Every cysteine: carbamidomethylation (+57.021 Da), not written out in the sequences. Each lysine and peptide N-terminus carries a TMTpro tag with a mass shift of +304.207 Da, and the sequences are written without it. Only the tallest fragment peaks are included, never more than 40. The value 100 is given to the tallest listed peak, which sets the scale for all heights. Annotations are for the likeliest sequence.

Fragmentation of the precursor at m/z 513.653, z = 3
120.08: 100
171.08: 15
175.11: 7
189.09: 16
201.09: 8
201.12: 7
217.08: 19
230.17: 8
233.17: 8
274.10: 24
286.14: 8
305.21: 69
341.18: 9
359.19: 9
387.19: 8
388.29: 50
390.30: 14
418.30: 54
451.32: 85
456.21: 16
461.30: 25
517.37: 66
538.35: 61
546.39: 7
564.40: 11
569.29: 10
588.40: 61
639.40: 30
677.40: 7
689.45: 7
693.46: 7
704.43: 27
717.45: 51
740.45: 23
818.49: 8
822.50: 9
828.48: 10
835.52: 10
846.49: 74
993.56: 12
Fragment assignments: -
Possible peptides: no peptide assigned
Neutral mass: 1537.937 Da

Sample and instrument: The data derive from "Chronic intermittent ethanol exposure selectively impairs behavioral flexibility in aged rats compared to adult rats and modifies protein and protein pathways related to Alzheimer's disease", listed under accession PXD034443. Source organism: Rattus norvegicus. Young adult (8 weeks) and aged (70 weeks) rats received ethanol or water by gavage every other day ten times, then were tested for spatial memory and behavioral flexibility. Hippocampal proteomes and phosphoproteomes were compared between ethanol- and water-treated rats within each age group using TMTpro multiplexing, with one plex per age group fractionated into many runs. Experimental condition: material: hippocampus; time: aged (70 weeks old at start); tmt mix: ethanol gavage and water gavage rats; fraction: 6. Digestion of the proteins employed trypsin. What were the spectra measured on? Q Exactive HF.